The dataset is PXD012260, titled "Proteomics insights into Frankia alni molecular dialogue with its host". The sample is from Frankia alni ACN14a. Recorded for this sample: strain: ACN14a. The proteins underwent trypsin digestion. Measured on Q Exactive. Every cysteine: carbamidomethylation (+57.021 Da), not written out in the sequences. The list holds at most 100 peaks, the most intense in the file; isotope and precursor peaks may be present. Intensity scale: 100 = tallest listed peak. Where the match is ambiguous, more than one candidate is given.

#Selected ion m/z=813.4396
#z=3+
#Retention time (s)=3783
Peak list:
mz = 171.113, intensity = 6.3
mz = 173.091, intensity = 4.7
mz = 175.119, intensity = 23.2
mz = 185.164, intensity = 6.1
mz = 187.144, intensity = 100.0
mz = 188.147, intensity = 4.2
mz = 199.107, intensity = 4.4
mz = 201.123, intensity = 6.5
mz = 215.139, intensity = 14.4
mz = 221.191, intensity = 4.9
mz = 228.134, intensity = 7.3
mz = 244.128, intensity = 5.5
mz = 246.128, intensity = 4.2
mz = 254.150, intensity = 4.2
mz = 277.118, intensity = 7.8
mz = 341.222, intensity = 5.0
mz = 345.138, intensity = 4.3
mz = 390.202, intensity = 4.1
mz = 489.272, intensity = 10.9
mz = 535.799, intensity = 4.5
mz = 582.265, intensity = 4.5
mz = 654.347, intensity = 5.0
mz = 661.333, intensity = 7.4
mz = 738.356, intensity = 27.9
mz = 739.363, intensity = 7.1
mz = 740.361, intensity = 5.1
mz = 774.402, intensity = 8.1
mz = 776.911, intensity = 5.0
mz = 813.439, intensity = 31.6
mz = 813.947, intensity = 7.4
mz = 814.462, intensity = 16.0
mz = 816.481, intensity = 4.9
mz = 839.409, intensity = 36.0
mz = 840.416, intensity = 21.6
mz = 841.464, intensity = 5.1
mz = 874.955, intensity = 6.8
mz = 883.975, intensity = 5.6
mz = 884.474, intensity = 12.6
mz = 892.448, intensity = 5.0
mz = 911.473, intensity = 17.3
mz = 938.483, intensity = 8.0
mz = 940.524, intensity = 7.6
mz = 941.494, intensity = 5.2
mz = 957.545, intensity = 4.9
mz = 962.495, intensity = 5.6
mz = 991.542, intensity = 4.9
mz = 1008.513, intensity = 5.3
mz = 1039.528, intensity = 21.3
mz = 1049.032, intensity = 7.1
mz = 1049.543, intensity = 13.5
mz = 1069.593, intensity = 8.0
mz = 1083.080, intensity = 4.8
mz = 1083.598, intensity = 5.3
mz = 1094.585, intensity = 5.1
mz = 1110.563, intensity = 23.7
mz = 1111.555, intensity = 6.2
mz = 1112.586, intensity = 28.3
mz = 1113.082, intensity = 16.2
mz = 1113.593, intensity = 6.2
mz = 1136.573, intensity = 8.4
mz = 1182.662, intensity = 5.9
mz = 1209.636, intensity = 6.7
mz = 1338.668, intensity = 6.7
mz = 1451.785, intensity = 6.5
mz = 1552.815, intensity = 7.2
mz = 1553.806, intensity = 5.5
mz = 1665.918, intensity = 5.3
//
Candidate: TIGGETLTLTLEVAQHIGDNTVR
How sure: fairly confident
Monoisotopic mass: 2437.2813 Da
Precursor mass error: +6.4 ppm
Intensity explained: 56%
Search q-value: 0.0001
Protein match: ATP synthase subunit beta (atpD, Q0RDB4)
Observed mass: 2437.297 Da
Stretches of unproven order: T1-I2, G3-T6, G18-D19, N20-V22
Annotated peaks:
187.144 a2
813.439 precursor 3+
1112.586 y21 2+
1110.563 y10
175.119 y1
1039.528 y9
911.473 y8
1113.082 y21 2+ iso1
215.139 b2
489.272 y4
774.402 y7
940.524 y17 2+
661.333 y6
228.134 int IGG
1552.815 y14
874.955 y16-H2O 2+
1338.668 y12
1209.636 y11
1451.785 y13
201.123 int TV
171.113 int IG
883.975 y16 2+
1553.806 y14 iso1
1665.918 y15
654.347 b7-H2O
776.911 y14 2+
188.147 a2 iso1
254.150 b3-H2O